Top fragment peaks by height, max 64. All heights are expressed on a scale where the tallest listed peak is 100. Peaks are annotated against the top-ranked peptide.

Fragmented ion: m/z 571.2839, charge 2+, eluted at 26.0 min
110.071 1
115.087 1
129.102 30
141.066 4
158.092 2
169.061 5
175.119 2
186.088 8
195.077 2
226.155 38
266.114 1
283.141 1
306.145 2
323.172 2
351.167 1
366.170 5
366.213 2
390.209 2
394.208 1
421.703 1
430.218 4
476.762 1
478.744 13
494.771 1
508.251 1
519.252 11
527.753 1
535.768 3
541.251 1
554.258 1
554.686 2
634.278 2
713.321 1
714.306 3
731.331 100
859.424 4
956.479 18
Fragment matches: 158.092 (a2) | 169.061 (b2-NH3) | 175.119 (y1) | 186.088 (b2) | 226.155 (int. PK) | 266.114 (b3-NH3) | 283.141 (b3) | 366.170 (y6++) | 390.209 (y3) | 394.208 (b4-NH3) | 421.703 (y7-NH3++) | 430.218 (y7++) | 478.744 (y8++) | 519.252 (y4) | 535.768 (y9++) | 634.278 (y5) | 713.321 (y6-H2O) | 714.306 (y6-NH3) | 731.331 (y6) | 859.424 (y7) | 956.479 (y8)
Sequence: ANPKPDEQSR (high, 99%)
PTMs: none
Monoisotopic mass: 1140.5523 Da
Precursor mass error: +0.8 ppm
Intensity explained: 81%
Backbone bonds with an ion: 8 of 9
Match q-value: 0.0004
Organism: Dehalobacter restrictus
Measured neutral mass: 1140.553 Da
Order not shown by the fragments: Q8-S9

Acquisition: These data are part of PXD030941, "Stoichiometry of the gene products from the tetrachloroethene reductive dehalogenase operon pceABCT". Species of origin: Dehalobacter restrictus. The digesting enzyme was trypsin. How were the spectra acquired? On Orbitrap Exploris 480, using HCD.